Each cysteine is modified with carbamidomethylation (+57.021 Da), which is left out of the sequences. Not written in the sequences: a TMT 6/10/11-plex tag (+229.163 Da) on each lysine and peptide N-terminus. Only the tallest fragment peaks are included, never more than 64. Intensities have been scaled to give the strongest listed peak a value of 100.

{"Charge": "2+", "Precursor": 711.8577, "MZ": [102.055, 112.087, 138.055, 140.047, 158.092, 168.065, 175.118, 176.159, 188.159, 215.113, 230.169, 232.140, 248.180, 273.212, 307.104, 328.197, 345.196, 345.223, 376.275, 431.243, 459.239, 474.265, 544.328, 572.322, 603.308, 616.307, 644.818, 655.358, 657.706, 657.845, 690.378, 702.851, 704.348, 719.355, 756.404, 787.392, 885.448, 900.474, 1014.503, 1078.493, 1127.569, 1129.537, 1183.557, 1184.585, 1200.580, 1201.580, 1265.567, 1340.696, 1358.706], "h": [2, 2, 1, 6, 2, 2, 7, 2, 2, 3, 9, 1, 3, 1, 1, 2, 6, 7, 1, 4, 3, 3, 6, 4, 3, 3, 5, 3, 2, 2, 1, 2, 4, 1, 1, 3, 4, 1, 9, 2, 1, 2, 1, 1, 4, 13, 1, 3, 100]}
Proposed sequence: DNLM[+15.9949]TEELGR
Match confidence: 99%
Matched intensity: 34%; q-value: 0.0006; Protein match: Spectrin beta chain (NEMVEDRAFT_v1g165235, A7S1C0); Protein's organism: Nematostella vectensis
Labelled peaks: 102.055 imm. E, 112.087 imm. R-NH3, 158.092 y1-NH3, 175.118 y1, 215.113 y2-NH3, 230.169 cleaved tag, 232.140 y2, 328.197 y3-NH3, 345.196 b1, 345.223 y3, 431.243 a2, 459.239 b2, 474.265 y4, 544.328 a3, 572.322 b3, 603.308 y5, 655.358 b4-CH4SO, 702.851 parent-H2O(2+), 704.348 y6, 719.355 b4, 756.404 b5-CH4SO, 787.392 y7-CH4SO, 885.448 b6-CH4SO, 900.474 y8-CH4SO, 1078.493 b7, 1127.569 b8-CH4SO

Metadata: The sample was sourced from Nematostella vectensis. Mesoglea decellularized with N-lauryl-sarcosinate and water washes; proteins solubilized in 1 M DTT at 90 °C, TCA precipitated, SP3 trypsin digestion, TMT10plex labelling pooled as TMT9plex, offline high pH RP fractionation, LC-MS/MS on Q Exactive. Conditions of this sample: material: decellularized mesoglea (extracellular matrix). Enzymatic digestion was performed using trypsin. Recorded on Q Exactive.